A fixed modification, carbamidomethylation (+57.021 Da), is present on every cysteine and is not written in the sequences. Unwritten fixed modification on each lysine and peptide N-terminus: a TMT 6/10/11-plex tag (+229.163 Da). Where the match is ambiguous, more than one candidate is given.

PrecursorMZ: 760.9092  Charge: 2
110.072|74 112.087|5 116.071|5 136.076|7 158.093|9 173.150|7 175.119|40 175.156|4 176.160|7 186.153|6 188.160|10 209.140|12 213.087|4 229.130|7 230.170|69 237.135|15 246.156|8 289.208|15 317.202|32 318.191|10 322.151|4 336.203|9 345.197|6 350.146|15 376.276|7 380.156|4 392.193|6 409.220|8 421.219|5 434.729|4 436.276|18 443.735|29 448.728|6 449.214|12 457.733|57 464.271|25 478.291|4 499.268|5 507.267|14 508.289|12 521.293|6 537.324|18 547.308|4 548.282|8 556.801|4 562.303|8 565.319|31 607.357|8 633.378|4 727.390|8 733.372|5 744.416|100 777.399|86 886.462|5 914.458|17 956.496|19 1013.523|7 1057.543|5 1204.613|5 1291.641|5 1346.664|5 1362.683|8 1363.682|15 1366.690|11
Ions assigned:
175.119 y1 +R
246.156 y2 +A
409.220 y3 +Y
508.289 y4 +V
607.357 y5 +V
744.416 y6 +H
956.496 y8 +PD
1057.543 y9 +T
1204.613 y10 +F
317.202 b1 +S
464.271 b2 +F
565.319 b3 +T
777.399 b5 +PD
914.458 b6 +H
457.733 b6++
1013.523 b7 +V
507.267 b7++
556.801 b8++ +V
158.093 y1-NH3
229.130 y2-NH3
392.193 y3-NH3
727.390 y6-NH3
421.219 y7-H2O++
547.308 b3-H2O
448.728 b6-H2O++
289.208 a1
436.276 a2
537.324 a3
886.462 a6
209.140 HV-CO internal
213.087 PD internal
237.135 HV internal
336.203 HVV internal
350.146 PDH internal
449.214 PDHV internal
499.268 HVVY internal
548.282 PDHVV internal
110.072 immonium H
112.087 immonium R-NH3
136.076 immonium Y
230.170 whole tag
Sequence: SFTPDHVVYAR - near certain
PTMs: only the fixed ones
Molecular formula: C67[13C]4H106N17[15N]O19
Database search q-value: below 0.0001
Observed mass: 1519.804 Da
Order not shown by the fragments: P4-D5

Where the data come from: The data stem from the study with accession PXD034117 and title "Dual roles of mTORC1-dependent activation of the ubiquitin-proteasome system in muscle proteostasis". Species: Mus musculus. Protease used: trypsin. MS used: Q Exactive HF.